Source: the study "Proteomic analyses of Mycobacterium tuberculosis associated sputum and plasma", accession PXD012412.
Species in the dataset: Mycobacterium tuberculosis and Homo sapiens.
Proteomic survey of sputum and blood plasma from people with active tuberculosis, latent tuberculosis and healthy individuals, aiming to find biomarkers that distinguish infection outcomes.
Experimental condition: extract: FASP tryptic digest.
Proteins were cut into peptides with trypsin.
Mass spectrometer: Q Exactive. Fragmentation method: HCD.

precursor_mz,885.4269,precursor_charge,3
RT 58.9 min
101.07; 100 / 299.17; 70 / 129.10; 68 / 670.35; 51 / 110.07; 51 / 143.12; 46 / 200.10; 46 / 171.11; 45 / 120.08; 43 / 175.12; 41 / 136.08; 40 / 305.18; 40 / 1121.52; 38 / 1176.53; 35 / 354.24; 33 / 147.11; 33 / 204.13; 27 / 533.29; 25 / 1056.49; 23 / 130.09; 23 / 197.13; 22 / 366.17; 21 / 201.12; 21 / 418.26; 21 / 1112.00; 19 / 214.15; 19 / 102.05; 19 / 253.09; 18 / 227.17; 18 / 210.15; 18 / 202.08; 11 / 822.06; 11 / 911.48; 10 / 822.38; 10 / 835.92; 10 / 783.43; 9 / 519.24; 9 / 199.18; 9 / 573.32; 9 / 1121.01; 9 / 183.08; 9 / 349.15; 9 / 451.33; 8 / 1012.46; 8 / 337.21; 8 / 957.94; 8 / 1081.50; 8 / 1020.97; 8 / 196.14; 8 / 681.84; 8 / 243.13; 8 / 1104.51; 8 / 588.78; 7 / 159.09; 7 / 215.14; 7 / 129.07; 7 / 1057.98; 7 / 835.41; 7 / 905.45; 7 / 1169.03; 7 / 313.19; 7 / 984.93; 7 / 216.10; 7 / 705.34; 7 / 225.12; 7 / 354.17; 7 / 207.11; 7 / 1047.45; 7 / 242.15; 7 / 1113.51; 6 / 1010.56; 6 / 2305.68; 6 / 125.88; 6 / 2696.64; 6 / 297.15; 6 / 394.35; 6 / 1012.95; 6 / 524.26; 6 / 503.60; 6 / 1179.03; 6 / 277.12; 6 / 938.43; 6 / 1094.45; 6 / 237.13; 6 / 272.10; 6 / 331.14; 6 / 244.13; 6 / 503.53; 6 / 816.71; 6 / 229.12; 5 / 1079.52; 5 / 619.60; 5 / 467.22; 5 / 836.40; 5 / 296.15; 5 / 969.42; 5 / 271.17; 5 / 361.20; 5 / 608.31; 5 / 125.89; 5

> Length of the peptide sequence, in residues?
24 amino acid residues.

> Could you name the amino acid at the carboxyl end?
It is lysine (K).

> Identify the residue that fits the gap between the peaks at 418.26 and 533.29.
Difference 115.03, in line with aspartate (D) (residue mass 115.03).

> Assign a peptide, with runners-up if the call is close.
{"VAQLEAQCQEPCKDTVQIHDITGK": "90%"}

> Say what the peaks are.
101.07: Imm-Q; 299.17: b3; 129.10: y1-H2O; 670.35: y6; 110.07: Imm-H; 143.12: a2; 171.11: b2; 305.18: y3; 147.11: y1; 204.13: y2; 533.29: y5; 130.09: y1-NH3; 366.17: internal IHD; 201.12: y4-NH3^2; 418.26: y4; 102.05: Imm-E; 911.48: y8; 783.43: y7; 957.94: y17^2; 313.19: internal AQL; 1113.51: y20-NH3^2; 1010.56: y9; 467.22: internal HDIT; 271.17: a3

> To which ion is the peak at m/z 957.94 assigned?
m/z 957.94 represents y17^2, namely the last 17 residues (CQEPCKDTVQIHDITGK), charge 2+.

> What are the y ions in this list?
y1, y2, y3, y4, y5, y6, y7, y8, y9 and y17.

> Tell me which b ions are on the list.
b2 and b3.

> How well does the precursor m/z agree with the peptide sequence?
The error is -9.5 ppm, given a calculated m/z of 885.4353.